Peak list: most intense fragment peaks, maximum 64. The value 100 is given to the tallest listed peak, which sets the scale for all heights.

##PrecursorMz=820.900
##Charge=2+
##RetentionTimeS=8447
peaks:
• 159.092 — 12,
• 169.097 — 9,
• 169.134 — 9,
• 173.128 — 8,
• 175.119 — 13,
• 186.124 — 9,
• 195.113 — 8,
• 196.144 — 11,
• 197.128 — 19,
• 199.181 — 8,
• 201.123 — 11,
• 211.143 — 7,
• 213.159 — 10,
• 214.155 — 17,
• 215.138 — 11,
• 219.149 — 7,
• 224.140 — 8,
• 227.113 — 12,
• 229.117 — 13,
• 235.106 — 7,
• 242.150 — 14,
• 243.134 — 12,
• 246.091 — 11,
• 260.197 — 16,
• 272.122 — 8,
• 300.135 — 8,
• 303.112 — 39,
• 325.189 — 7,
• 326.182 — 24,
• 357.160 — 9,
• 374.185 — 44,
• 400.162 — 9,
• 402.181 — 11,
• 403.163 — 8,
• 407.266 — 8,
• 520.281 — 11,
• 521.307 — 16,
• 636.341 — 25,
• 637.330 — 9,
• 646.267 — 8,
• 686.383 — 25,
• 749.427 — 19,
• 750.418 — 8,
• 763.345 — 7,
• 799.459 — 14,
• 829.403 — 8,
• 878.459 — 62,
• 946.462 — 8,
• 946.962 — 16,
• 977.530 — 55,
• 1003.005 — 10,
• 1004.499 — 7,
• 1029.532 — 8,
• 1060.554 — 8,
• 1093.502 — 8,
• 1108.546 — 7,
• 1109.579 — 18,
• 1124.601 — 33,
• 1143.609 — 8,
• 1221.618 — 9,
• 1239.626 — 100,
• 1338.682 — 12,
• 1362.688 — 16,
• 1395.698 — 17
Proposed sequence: GGMGVDFVEIDNFLK
Certainty: 99%
Elemental formula: C74H113N17O23S | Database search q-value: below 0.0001 | Protein match: 6-carboxy-5,6,7,8-tetrahydropterin synthase (aq_853, O67020) | Taxon: Aquifex aeolicus | Observed mass: 1639.785 Da | Stretches of unproven order: G1-M3, L14-K15
Matched peaks: 260.197 y(2) +LK, 407.266 y(3) +F, 521.307 y(4) +N, 636.341 y(5) +D, 749.427 y(6) +I, 878.459 y(7) +E, 977.530 y(8) +V, 1124.601 y(9) +F, 1239.626 y(10) +D, 1338.682 y(11) +V, 246.091 b(3) +GGM, 303.112 b(4) +G, 402.181 b(5) +V, 763.345 b(8) +DFV, 1221.618 y(10)-H2O, 646.267 b(7)-H2O, 374.185 a(5), 201.123 int(VE-CO), 215.138 int(EI-CO), 229.117 int(VE), 243.134 int(EI), 272.122 int(GVD), 403.163 int(MGVD)

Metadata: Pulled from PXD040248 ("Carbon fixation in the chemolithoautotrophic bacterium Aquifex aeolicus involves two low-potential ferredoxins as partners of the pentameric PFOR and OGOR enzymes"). Material from Aquifex aeolicus was analysed. Sample conditions: strain: VF5; material: cells; medium: SME mineral medium with thiosulfate under H2/CO2; time: late exponential phase; extract: total protein extract (5% SDS), S-Trap digestion. The protease here was trypsin. The spectra come from Q Exactive, and fragmentation was by HCD.